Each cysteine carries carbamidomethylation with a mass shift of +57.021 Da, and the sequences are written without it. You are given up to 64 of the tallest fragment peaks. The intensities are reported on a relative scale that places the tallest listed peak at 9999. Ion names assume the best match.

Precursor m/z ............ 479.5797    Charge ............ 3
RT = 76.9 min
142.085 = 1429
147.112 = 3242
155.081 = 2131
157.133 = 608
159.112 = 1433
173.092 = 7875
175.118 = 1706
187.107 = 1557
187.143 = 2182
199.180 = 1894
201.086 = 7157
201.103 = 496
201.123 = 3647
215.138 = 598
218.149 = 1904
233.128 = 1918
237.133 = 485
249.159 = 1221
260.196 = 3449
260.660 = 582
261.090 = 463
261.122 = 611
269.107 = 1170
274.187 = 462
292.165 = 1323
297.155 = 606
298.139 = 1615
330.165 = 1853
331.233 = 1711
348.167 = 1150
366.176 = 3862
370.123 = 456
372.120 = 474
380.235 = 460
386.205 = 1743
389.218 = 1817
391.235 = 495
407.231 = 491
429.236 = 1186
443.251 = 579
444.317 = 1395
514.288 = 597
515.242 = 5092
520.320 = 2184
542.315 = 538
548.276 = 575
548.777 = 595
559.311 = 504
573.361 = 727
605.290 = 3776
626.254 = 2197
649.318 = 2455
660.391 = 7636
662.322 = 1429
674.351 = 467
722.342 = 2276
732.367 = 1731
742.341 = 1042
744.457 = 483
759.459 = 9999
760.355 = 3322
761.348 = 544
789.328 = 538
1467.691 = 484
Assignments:
m/z 260.196: y2
m/z 520.320: y4
m/z 260.660: y4++
m/z 366.176: b3
m/z 626.254: b5
m/z 789.328: b6
m/z 348.167: b3-H2O
m/z 201.123: a2
Peptide call: DLHMEYKPYKI
Reliability: highly likely
Lower-ranked matches: none
Calculated monoisotopic mass: 1435.7170 Da
Precursor error: +0.2 ppm
Explained intensity: 15%
Cleavages seen: 5 of 10
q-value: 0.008

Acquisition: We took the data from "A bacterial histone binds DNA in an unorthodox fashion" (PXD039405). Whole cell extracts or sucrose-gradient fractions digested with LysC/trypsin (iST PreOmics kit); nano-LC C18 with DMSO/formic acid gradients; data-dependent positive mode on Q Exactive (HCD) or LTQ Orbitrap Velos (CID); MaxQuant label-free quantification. Conditions of this sample: organism: Bdellovibrio bacteriovorus; material: cells; extract: whole cell extract; method: Q Exactive, HCD, 120 min gradient. The enzyme used for digestion was trypsin. The data were collected using HCD fragmentation.